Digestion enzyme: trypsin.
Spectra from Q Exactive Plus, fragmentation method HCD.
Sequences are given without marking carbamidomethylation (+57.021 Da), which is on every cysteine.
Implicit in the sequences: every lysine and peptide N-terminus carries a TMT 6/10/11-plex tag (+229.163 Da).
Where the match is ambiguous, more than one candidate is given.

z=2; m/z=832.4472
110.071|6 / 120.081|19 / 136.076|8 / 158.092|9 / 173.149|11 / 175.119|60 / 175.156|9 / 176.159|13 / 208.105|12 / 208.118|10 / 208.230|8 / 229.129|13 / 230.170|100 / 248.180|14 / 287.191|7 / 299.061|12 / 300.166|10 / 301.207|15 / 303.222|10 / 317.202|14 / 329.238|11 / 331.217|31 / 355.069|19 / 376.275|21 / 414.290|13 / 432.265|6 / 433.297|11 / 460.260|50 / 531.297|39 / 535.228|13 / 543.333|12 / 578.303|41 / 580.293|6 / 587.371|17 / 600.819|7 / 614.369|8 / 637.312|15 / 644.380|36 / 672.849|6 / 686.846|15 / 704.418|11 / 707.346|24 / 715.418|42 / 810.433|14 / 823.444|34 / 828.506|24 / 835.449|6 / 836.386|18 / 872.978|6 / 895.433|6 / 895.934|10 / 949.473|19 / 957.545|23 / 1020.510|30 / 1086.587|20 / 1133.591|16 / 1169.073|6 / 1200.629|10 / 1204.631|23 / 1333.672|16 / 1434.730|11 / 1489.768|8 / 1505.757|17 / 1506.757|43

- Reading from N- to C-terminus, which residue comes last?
  Arginine, symbol R.

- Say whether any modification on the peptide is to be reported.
  No, none to report.

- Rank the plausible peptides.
  TEALAIEEGGFAAR
Chance of being right: 99%
Close rivals: none close

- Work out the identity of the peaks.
  120.081 → imm F
158.092 → y1-NH3
175.119 → y1
229.129 → y2-NH3
230.170 → tag ion
300.166 → y3-NH3
303.222 → a1
331.217 → b1
432.265 → a2
460.260 → b2
531.297 → b3
578.303 → y6
644.380 → b4
707.346 → y7
715.418 → b5
823.444 → parent-H2O++
828.506 → b6
836.386 → y8
949.473 → y9
957.545 → b7
1020.510 → y10
1086.587 → b8
1133.591 → y11
1200.629 → b10
1204.631 → y12
1333.672 → y13
1489.768 → b13

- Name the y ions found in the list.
  y1, y6, y7, y8, y9, y10, y11, y12 and y13.

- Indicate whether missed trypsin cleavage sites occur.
  No, none.

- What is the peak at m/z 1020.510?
  mz=1020.510; ion=y10; description=the last 10 residues (AIEEGGFAAR), charge 1+